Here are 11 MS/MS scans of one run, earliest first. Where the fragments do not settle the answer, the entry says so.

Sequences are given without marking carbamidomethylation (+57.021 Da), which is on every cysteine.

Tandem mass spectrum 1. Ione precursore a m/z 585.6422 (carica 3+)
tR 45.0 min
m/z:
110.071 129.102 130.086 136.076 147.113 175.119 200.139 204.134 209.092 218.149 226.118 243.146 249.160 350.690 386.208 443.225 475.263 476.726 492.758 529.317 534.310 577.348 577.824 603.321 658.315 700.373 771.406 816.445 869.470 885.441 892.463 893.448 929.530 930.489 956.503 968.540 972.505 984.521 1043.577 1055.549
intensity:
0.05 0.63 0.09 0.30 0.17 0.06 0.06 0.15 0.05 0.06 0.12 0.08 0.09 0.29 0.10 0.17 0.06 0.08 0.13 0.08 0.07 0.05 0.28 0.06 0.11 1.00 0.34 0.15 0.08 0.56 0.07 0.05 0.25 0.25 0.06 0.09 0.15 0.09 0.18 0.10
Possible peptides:
1. TGRVEDLNVAPQQTAR | almost certain
Bonds covered: 8 of 15
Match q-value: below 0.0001
Organism: Bacteroides intestinalis
Fragment matches: 175.119 [y1], 226.118 [internal PQ], 350.690 [y6(2+)], 386.208 [b7(2+)], 443.225 [b8(2+)], 475.263 [y4], 492.758 [b9(2+)], 603.321 [y5], 658.315 [b6], 700.373 [y6], 771.406 [b7], 885.441 [b8], 984.521 [b9], 1055.549 [b10]
Probably co-isolated: KLDEAIQAVGK, 2+, precursor 586.33. Ions: 147.113 [y1], 204.134 [y2], 869.470 [b8], 930.489 [y9], 968.540 [b9], 1043.577 [y10]

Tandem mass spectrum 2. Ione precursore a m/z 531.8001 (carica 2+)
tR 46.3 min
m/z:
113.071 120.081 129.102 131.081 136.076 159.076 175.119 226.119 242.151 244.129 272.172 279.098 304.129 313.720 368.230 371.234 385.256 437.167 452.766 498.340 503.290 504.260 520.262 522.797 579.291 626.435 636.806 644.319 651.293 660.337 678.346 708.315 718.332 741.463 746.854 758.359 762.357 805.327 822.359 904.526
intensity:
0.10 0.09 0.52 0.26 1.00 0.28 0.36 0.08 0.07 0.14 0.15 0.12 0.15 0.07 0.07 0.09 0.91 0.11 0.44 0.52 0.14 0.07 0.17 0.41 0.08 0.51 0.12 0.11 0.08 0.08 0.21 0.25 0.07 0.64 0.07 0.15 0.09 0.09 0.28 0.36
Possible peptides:
1. GTYDKIPIR | almost certain
Bonds covered: 7 of 8
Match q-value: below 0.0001
Fragment matches: 131.081 [a2], 136.076 [imm. Y], 159.076 [b2], 175.119 [y1], 244.129 [internal DK], 279.098 [internal YD], 304.129 [b3-18], 313.720 [y5(2+)], 368.230 [y3-17], 371.234 [y6(2+)], 385.256 [y3], 437.167 [b4], 452.766 [y7(2+)], 498.340 [y4], 503.290 [y8(2+)], 522.797 [precursor-18(2+)], 626.435 [y5], 660.337 [b6-18], 678.346 [b6], 741.463 [y6], 904.526 [y7]
Probably co-isolated: AGLNGM[+15.9949]TMPR, 2+, precursor 532.25. Ions: 242.151 [b3], 272.172 [y2], 504.260 [y4], 651.293 [y5], 708.315 [y6], 822.359 [y7]

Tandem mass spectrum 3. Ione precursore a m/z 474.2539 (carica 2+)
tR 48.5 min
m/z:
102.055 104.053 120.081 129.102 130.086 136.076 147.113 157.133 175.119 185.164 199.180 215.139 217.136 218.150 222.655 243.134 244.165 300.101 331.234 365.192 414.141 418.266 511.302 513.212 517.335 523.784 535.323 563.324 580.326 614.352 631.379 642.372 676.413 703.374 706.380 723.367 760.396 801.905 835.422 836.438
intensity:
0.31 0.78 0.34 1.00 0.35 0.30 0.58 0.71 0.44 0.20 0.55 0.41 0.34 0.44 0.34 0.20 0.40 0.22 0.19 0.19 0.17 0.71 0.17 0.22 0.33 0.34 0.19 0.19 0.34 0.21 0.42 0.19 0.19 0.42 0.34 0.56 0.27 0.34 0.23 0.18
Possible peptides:
1. MLTANEIR | more likely than not
Fragment matches: 102.055 [imm. E], 104.053 [imm. M], 175.119 [y1], 217.136 [a2], 703.374 [y6]
Probably co-isolated: EGMNVSLAK, 2+, precursor 474.74. Ions: 147.113 [y1], 218.150 [y2], 331.234 [y3], 418.266 [y4], 517.335 [y5], 631.379 [y6]

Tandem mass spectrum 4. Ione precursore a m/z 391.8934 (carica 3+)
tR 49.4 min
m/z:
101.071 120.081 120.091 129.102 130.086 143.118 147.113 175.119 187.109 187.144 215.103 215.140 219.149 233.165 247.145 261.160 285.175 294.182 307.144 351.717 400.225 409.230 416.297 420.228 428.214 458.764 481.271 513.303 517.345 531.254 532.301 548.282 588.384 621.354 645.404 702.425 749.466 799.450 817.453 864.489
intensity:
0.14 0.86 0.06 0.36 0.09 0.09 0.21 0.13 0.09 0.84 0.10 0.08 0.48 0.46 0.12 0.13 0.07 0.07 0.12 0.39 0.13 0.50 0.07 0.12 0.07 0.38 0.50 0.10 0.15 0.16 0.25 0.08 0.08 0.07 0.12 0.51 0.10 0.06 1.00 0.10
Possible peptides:
1. LKDVGLQLCK | almost certain
Bonds covered: 6 of 9
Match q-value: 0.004
Fragment matches: 101.071 [imm. Q], 129.102 [y1-18], 130.086 [y1-17], 147.113 [y1], 307.144 [y2], 409.230 [y7(2+)], 420.228 [y3], 513.303 [b5], 531.254 [y4-17], 548.282 [y4], 817.453 [y7]

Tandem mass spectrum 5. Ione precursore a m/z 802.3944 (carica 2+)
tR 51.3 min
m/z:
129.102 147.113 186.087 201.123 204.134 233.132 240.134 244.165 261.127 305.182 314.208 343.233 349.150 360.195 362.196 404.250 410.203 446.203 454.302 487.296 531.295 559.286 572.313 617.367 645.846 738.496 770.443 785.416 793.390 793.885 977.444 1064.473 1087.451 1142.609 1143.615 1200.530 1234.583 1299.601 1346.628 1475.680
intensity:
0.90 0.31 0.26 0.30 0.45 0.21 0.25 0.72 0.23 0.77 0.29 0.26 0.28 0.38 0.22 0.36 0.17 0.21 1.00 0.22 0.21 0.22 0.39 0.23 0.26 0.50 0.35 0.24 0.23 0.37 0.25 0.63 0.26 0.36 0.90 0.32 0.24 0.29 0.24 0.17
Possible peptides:
1. KESSGCQFYIVTGK | almost certain
Bonds covered: 7 of 13
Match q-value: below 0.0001
Fragment matches: 129.102 [y1-18], 147.113 [y1], 204.134 [y2], 240.134 [b2-18], 305.182 [y3], 314.208 [internal IVT], 404.250 [y4], 793.390 [precursor-18(2+)], 793.885 [precursor-17(2+)], 1087.451 [b9], 1200.530 [b10], 1299.601 [b11], 1346.628 [y12], 1475.680 [y13]

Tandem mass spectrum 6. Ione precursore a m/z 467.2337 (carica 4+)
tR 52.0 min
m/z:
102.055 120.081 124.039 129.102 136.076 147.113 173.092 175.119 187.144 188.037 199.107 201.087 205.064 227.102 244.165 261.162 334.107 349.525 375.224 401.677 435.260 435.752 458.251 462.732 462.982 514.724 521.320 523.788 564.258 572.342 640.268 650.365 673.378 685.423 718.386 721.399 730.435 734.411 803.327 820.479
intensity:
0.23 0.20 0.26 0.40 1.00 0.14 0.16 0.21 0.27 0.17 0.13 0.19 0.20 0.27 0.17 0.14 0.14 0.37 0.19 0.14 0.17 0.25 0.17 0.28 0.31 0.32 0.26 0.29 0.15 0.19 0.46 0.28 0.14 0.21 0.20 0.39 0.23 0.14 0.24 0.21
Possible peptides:
1. QADREGYPEVAEAFKR | highly likely
Bonds covered: 6 of 15
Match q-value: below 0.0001
Fragment matches: 102.055 [imm. E], 120.081 [imm. F], 136.076 [imm. Y], 173.092 [internal AE-28], 175.119 [y1], 199.107 [internal PE-28], 201.087 [internal AE], 227.102 [internal PE], 261.162 [y4(2+)], 349.525 [y9(3+)], 401.677 [b7-18(2+)], 462.732 [precursor-18(4+)], 462.982 [precursor-17(4+)], 514.724 [b9-18(2+)], 521.320 [y4], 523.788 [y9(2+)], 564.258 [b10-18(2+)], 640.268 [b6-17], 650.365 [y5], 721.399 [y6], 803.327 [b7-17], 820.479 [y7]

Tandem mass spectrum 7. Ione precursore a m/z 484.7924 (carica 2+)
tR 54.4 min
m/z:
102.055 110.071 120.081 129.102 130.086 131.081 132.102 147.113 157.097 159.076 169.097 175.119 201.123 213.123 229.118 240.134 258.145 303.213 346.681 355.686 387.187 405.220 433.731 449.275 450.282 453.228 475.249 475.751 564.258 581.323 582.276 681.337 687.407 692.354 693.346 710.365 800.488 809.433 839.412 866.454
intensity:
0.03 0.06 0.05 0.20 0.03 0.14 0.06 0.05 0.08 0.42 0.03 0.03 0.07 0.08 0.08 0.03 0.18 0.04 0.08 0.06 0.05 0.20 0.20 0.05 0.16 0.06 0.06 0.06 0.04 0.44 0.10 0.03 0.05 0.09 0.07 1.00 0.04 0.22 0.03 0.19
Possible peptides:
1. ALPADLAGLK | highly likely
Bonds covered: 4 of 9
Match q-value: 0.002
Organism: Bacteroides xylanisolvens
Fragment matches: 129.102 [y1-18], 130.086 [y1-17], 147.113 [y1], 449.275 [y9(2+)], 581.323 [b6], 687.407 [y7]

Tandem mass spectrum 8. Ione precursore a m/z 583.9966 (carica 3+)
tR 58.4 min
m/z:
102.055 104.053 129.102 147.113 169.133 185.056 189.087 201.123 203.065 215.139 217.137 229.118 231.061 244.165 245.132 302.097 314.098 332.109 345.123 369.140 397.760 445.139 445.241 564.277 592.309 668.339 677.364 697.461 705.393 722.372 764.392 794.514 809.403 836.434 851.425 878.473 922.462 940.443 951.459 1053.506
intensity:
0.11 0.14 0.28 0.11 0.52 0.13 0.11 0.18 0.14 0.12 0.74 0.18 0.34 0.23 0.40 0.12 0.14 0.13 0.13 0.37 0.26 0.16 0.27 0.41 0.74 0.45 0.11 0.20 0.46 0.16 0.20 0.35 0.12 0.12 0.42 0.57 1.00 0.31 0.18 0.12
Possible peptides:
1. IEKEINNDPPLLINK | highly likely
Bonds covered: 4 of 14
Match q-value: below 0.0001
Fragment matches: 102.055 [imm. E], 129.102 [y1-18], 147.113 [y1], 215.139 [a2], 244.165 [y4(2+)], 397.760 [y7(2+)], 697.461 [y6], 794.514 [y7]
Probably co-isolated: LMASSLPEYR, 2+, precursor 583.80. Ions: 245.132 [b2], 564.277 [y4], 677.364 [y5], 764.392 [y6], 851.425 [y7], 922.462 [y8], 1053.506 [y9]

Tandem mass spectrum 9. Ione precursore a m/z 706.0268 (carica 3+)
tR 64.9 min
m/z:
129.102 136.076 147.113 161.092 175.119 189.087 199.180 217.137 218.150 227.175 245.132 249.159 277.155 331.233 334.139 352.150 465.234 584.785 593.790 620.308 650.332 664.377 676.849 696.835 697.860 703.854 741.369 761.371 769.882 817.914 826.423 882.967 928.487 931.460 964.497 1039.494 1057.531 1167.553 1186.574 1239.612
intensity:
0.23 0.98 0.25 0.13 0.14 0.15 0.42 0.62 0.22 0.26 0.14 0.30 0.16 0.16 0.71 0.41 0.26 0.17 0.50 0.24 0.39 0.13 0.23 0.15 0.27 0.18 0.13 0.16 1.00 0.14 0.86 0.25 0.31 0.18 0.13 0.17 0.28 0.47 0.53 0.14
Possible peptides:
1. STYIIGEIGQNHNGSVDIAK | almost certain
Bonds covered: 10 of 19
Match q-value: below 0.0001
Fragment matches: 129.102 [y1-18], 136.076 [imm. Y], 147.113 [y1], 161.092 [a2], 189.087 [b2], 218.150 [y2], 249.159 [internal YI-28], 277.155 [internal YI], 331.233 [y3], 334.139 [b3-18], 352.150 [b3], 465.234 [b4], 620.308 [y12(2+)], 676.849 [y13(2+)], 741.369 [y14(2+)], 761.371 [y15-17(2+)], 769.882 [y15(2+)], 817.914 [y16-17(2+)], 826.423 [y16(2+)], 882.967 [y17(2+)], 964.497 [y18(2+)], 1239.612 [y12]
Probably co-isolated: LLEETYKDFVR, 2+, precursor 706.87. Ions: 175.119 [y1], 227.175 [b2], 664.377 [y5], 928.487 [y7], 1057.531 [y8], 1186.574 [y9]

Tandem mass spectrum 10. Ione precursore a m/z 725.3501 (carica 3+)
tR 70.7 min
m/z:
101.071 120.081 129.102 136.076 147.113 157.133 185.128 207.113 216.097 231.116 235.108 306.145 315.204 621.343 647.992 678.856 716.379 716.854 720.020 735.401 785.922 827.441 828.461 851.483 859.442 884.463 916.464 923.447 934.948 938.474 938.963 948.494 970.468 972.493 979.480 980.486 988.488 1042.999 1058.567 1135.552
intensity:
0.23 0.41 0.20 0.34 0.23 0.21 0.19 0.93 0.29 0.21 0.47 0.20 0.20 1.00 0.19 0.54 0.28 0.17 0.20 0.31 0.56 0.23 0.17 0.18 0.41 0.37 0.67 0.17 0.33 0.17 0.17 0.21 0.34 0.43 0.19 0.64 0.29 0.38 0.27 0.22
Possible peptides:
1. SFASDNNSGVHPLVM[+15.9949]EALNR | about even
Fragment matches: 120.081 [imm. F], 207.113 [a2], 235.108 [b2], 306.145 [b3], 934.948 [y17(2+)], 938.474 [y18-64(2+)], 970.468 [y18(2+)], 1058.567 [y9]

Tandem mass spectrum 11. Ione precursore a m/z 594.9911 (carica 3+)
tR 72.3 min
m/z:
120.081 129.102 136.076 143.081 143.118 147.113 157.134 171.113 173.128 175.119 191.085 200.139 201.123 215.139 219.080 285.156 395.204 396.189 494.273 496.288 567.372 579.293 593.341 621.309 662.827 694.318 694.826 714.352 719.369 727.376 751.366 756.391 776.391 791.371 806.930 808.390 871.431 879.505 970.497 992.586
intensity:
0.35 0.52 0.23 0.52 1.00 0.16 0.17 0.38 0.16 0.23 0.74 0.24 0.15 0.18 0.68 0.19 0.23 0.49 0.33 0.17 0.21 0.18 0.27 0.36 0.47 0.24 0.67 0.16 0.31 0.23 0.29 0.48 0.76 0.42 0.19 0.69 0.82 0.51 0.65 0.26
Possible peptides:
1. GLVQRPIDLPDGSM[+15.9949]IR | highly likely
Bonds covered: 6 of 15
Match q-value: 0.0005
Fragment matches: 143.118 [a2], 171.113 [b2], 175.119 [y1], 396.189 [y7(2+)], 579.293 [y5], 694.318 [y6], 727.376 [y7-64], 791.371 [y7], 806.930 [y14(2+)], 879.505 [b8], 992.586 [b9]
Probably co-isolated: SMVDYVVGYR, 2+, precursor 594.79. Ions: 219.080 [b2], 395.204 [y3], 494.273 [y4], 593.341 [y5], 871.431 [y7], 970.497 [y8]

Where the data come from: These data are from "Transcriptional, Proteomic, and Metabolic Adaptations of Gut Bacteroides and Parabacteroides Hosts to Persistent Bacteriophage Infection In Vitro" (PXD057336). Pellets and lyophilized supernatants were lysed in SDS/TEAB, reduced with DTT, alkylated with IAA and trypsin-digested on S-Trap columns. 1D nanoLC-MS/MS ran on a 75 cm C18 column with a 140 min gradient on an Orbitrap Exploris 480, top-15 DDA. Cleavage enzyme: trypsin. Instrument and fragmentation method: Orbitrap Exploris 480, HCD.